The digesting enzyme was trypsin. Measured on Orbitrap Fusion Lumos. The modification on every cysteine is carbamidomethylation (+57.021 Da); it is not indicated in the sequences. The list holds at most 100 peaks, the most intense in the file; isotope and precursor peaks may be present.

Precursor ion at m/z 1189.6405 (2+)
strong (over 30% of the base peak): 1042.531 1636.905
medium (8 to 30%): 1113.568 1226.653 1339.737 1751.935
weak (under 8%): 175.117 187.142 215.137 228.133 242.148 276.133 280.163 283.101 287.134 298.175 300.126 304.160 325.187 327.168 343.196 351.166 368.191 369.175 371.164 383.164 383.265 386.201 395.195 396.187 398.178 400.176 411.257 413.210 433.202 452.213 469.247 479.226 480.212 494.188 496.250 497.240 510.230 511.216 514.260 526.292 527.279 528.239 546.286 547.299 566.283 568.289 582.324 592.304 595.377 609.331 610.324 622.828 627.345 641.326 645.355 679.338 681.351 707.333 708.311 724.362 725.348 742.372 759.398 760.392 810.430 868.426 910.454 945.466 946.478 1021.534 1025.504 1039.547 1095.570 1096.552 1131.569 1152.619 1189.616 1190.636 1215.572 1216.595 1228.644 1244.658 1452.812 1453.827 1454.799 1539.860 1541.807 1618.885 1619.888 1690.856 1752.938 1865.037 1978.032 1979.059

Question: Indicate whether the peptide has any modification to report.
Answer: No.

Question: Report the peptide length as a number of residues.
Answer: It has 21 residues.

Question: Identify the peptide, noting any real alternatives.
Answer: TLQGNLDPSILLAPWNVIEER
Confidence in the match: 99%
Other candidates: none

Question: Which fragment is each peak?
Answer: 175.117 is y_1 | 187.142 is a_2 | 215.137 is b_2 | 228.133 is int. NL | 242.148 is int. LQ | 280.163 is int. PSI-H2O | 287.134 is y_2-NH3 | 298.175 is int. PSI | 304.160 is y_2 | 325.187 is b_3-H2O | 343.196 is b_3 | 411.257 is int. PSIL | 433.202 is y_3 | 496.250 is b_5-H2O | 497.240 is b_5-NH3 | 514.260 is b_5 | 546.286 is y_4 | 595.377 is int. PSILLA | 609.331 is b_6-H2O | 610.324 is b_6-NH3 | 627.345 is b_6 | 645.355 is y_5 | 724.362 is b_7-H2O | 725.348 is b_7-NH3 | 742.372 is b_7 | 759.398 is y_6 | 810.430 is y_14-NH3++ | 945.466 is y_7 | 1021.534 is b_10-H2O | 1025.504 is y_8-NH3 | 1039.547 is b_10 | 1042.531 is y_8 | 1095.570 is y_9-H2O | 1096.552 is y_9-NH3 | 1113.568 is y_9 | 1152.619 is b_11 | 1226.653 is y_10 | 1339.737 is y_11 | 1452.812 is y_12 | 1453.827 is y_12 isotope | 1539.860 is y_13 | 1618.885 is y_14-H2O | 1619.888 is y_14-H2O isotope | 1636.905 is y_14 | 1751.935 is y_15 | 1752.938 is y_15 isotope | 1865.037 is y_16

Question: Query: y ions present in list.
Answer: y1, y2, y3, y4, y5, y6, y7, y8, y9, y10, y11, y12, y13, y14, y15 and y16.

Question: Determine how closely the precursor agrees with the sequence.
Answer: The theoretical value, m/z 1189.6394, yields a relative error of +1.0 ppm.

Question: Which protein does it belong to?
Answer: Uroporphyrinogen decarboxylase (hemE, P67419), residues 281 to 301.

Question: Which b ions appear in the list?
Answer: b2, b3, b5, b6, b7, b10 and b11.